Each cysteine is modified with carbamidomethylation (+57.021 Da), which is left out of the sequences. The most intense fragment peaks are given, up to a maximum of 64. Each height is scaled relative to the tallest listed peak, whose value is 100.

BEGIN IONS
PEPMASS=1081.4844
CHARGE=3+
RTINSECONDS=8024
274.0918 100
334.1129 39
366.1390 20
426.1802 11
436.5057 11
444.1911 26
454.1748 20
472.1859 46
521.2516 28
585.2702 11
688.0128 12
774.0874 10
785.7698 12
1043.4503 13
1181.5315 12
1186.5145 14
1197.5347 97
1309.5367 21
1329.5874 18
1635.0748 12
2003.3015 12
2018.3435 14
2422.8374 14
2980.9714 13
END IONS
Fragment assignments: 521.2516 = y(4)+, 1197.5347 = y(10)+, 1329.5874 = y(23)++, 472.1859 = b(4)+, 585.2702 = b(5)+ +I, 454.1748 = b(4)-H2O+, 444.1911 = a(4)+
Suggested sequence: (pyro)-QCSIITSVTFQSCHAQVDPGPYFDSCVR, probability 60%

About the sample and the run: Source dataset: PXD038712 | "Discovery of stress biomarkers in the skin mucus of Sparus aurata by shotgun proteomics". Sample species: Sparus aurata. Sample conditions: material: skin mucus; treatment: hypoxia. Proteolytic enzyme: trypsin. The experiment used Q Exactive as its mass spectrometer.